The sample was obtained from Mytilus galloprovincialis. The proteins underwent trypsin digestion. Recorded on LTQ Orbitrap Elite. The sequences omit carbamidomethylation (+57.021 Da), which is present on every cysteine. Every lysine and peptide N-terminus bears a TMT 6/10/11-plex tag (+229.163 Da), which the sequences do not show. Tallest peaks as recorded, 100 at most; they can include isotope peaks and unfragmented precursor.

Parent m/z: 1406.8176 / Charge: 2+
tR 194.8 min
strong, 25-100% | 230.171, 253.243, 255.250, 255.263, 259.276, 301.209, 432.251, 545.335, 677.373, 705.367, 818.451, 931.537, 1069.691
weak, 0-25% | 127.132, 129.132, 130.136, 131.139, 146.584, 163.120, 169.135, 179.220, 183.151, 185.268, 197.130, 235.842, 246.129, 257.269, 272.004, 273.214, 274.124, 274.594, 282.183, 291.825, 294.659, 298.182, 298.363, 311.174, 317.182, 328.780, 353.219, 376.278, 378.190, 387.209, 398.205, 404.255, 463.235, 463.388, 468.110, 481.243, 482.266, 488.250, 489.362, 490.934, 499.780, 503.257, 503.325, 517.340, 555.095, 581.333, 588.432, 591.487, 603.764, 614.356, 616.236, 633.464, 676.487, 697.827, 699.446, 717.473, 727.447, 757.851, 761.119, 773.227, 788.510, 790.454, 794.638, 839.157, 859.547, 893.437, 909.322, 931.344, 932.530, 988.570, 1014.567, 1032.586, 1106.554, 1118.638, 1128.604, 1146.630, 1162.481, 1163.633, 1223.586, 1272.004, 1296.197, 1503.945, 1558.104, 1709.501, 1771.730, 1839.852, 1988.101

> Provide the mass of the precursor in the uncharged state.
Neutral mass = 2 × (m/z − 1.00728) = 2811.621 Da.

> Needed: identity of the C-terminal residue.
The residue is lysine (K).

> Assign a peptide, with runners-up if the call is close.
  AMICIITNPVNSTVPIAAEVLK: very high, 99%

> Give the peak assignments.
ion	m/z
y1	376.278
y2	489.362
y3	588.432
y4	717.473
y5	788.510
y6	859.547
y8	1069.691
b1	301.209
b2	432.251
b3	545.335
b4	705.367
b5	818.451
b6	931.537
b7	1032.586
b8	1146.630
b7-H2O	1014.567
a1	273.214
a2	404.255
a3	517.340
a4	677.373
a5	790.454
a8	1118.638
int(PV-CO)	169.135
int(PV)	197.130
int(IC-CO)	246.129
int(IC)	274.124
int(PIA)	282.183
int(NPV)	311.174
int(PIAA)	353.219
int(ICI)	387.209
int(PVNS)	398.205
int(PIAAE)	482.266
int(PIAAEV)	581.333
tag ion	230.171
tag reporter	127.132
tag reporter	129.132
tag reporter	130.136
tag reporter	131.139